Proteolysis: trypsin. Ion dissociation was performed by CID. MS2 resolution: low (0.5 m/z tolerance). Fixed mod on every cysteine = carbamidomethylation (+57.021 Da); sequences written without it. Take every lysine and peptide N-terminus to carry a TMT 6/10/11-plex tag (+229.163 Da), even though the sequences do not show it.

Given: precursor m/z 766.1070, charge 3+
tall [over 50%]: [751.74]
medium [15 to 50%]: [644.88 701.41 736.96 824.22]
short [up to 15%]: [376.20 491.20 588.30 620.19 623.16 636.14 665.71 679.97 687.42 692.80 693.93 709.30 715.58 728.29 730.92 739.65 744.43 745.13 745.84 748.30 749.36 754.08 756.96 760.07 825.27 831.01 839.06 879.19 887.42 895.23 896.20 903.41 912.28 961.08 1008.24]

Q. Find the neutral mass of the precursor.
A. From (m/z − 1.00728) × 3 we get 2295.299 Da.

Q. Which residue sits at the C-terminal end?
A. K (lysine).

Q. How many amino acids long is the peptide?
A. Residues: 16.

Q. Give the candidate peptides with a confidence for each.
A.
  NMPVQLPLAHSGWLFK (0.99)

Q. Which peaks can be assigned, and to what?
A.
760.07  precursor-H2O^3
895.23  b6-NH3
588.30  b9-H2O^2 or y8^2
961.08  b15^2
709.30  b11^2
692.80  y10^2
376.20  y1
749.36  y11^2
636.14  y3
879.19  y5
831.01  b13^2
887.42  b14^2
912.28  b6
896.20  b6-NH3+i
665.71  b10^2

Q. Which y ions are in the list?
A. y1, y3, y5, y10 and y11.

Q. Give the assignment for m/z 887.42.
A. What appears at m/z 887.42 is b14^2, namely the first 14 residues (NMPVQLPLAHSGWL), charge 2+.